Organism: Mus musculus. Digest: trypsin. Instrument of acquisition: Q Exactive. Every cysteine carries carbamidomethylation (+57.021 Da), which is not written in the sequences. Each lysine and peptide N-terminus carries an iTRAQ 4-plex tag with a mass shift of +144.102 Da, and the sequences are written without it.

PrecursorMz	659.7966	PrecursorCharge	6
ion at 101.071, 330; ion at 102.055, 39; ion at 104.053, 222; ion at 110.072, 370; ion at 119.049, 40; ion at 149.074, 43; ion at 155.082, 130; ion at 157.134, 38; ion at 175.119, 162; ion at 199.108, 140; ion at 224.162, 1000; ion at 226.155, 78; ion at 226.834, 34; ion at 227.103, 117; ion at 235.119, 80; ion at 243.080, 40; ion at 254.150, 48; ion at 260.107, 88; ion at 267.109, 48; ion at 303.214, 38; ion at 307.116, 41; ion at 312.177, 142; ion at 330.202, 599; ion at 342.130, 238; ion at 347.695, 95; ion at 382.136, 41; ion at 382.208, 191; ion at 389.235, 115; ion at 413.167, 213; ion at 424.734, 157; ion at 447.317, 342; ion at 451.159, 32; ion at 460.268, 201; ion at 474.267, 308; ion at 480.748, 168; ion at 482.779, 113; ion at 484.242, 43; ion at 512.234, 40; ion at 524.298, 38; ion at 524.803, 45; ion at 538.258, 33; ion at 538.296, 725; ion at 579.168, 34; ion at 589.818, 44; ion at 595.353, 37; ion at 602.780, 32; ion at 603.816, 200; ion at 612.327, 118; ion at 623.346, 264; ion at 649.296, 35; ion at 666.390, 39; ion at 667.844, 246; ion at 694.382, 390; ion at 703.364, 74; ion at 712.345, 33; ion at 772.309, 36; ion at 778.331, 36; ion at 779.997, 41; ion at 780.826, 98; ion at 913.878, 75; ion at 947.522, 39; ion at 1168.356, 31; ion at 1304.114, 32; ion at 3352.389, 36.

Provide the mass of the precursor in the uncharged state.
That works out to 3952.736 Da: (m/z − 1.00728) × 6.

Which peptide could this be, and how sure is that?
#1 MLPHAPGVQMQAIPEDAVHEDS(ph)GDEDGEDPDKR (very high, 99%)

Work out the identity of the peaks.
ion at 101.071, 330 imm(Q); ion at 102.055, 39 imm(E); ion at 104.053, 222 imm(M); ion at 110.072, 370 imm(H); ion at 119.049, 40 ?; ion at 149.074, 43 ?; ion at 155.082, 130 PG internal; ion at 157.134, 38 ?; ion at 175.119, 162 y1; ion at 199.108, 140 PE-CO internal; ion at 224.162, 1000 y2^2+; ion at 226.155, 78 ?; ion at 226.834, 34 ?; ion at 227.103, 117 PE internal; ion at 235.119, 80 PH internal; ion at 243.080, 40 ?; ion at 254.150, 48 PGV internal; ion at 260.107, 88 QM internal; ion at 267.109, 48 HE internal; ion at 303.214, 38 ?; ion at 307.116, 41 ?; ion at 312.177, 142 b4^2+; ion at 330.202, 599 y4^2+; ion at 342.130, 238 PED internal; ion at 347.695, 95 b5^2+; ion at 382.136, 41 HED internal; ion at 382.208, 191 PGVQ internal; ion at 389.235, 115 b2; ion at 413.167, 213 PEDA internal; ion at 424.734, 157 b7^2+; ion at 447.317, 342 y2; ion at 451.159, 32 ?; ion at 460.268, 201 ?; ion at 474.267, 308 b8^2+; ion at 480.748, 168 y7^2+; ion at 482.779, 113 ?; ion at 484.242, 43 ?; ion at 512.234, 40 PEDAV internal; ion at 524.298, 38 ?; ion at 524.803, 45 ?; ion at 538.258, 33 y8^2+; ion at 538.296, 725 b9^2+; ion at 579.168, 34 ?; ion at 589.818, 44 ?; ion at 595.353, 37 a4; ion at 602.780, 32 y9^2+; ion at 603.816, 200 b10^2+; ion at 612.327, 118 ?; ion at 623.346, 264 b4; ion at 649.296, 35 PEDAVH internal; ion at 666.390, 39 a5; ion at 667.844, 246 b11^2+; ion at 694.382, 390 b5; ion at 703.364, 74 b12^2+; ion at 712.345, 33 ?; ion at 772.309, 36 y12^2+; ion at 778.331, 36 ?; ion at 779.997, 41 ?; ion at 780.826, 98 y13-H3PO4^2+; ion at 913.878, 75 y15-H3PO4^2+; ion at 947.522, 39 b8; ion at 1168.356, 31 ?; ion at 1304.114, 32 ?; ion at 3352.389, 36 ?.

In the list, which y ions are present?
y1, y2, y4, y7, y8, y9 and y12.

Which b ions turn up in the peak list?
b2, b4, b5, b7, b8, b9, b10, b11 and b12.

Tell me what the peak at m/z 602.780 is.
The peak at m/z 602.780 is assigned to y9^2+, which represents the last 9 residues (EDGEDPDKR), charge 2+.

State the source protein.
Histone deacetylase 2 (Hdac2, P70288), residues 373 to 405.